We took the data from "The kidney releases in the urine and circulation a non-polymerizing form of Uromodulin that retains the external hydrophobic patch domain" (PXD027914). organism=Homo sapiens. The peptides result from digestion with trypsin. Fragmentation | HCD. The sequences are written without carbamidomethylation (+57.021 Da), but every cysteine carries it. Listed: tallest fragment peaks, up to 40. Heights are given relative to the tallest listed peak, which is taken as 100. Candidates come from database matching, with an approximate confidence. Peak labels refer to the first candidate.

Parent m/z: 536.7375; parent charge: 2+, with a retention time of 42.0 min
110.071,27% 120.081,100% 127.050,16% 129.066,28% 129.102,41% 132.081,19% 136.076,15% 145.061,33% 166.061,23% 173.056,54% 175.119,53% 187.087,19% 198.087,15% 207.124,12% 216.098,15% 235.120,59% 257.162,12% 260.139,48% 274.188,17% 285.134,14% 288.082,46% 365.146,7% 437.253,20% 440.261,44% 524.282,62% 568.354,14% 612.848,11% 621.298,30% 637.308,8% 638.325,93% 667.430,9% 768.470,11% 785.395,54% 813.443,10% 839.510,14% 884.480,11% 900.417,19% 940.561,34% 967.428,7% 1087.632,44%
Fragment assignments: y1 +R at 175.12; y2 +V at 274.19; y3 +Y at 437.25; y4 +S at 524.28; y5 +N at 638.33; y6 +F at 785.40; y7 +D at 900.42; b2 +DG at 173.06; b3 +D at 288.08; y2-NH3 at 257.16; y5-NH3 at 621.30; a2 at 145.06; int(NSY) at 365.15; Imm-F at 120.08; Imm-Y at 136.08
Peptide: DGDFNSYVR (99%)
Elemental formula: C46H65N13O17; Precursor mass error: -1.6 ppm; Share of listed intensity explained: 53%; Observed mass: 1071.460 Da; Order not fixed by the main ion series: D1-G2